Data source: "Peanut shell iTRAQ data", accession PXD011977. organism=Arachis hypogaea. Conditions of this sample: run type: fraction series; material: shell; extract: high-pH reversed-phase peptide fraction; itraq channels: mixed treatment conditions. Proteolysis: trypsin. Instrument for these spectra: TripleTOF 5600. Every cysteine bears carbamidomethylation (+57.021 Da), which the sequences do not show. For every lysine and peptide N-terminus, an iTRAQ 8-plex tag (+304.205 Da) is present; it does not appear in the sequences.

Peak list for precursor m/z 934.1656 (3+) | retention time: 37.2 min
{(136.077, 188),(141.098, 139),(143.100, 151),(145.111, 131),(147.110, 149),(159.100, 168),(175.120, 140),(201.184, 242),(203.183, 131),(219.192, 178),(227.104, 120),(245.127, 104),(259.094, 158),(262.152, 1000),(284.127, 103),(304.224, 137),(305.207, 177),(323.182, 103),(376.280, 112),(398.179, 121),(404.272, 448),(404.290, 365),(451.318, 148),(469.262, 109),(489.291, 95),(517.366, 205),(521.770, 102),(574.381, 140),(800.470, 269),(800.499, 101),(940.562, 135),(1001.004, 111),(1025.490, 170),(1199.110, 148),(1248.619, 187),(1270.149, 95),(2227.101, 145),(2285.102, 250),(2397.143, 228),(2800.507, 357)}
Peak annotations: 175.120 = y1 +R; 262.152 = y2 +S; 521.770 = y9++; 1001.004 = y17++; 2227.101 = y19 +PE; 2397.143 = y21 +LG; 1199.110 = y21++; 404.290 = b1 +V; 517.366 = b2 +L; 574.381 = b3 +G; 800.470 = b5 +PE; 1270.149 = b20++; 245.127 = y2-NH3; 1025.490 = y9-NH3; 376.280 = a1; 227.104 = int PE; 284.127 = int GPE; 136.077 = imm(Y)
First choice: VLGPEPWNVAYVEPSIRPDDSR (0.90)
Calculated mass: 2799.4498 Da
Explained intensity: 50%
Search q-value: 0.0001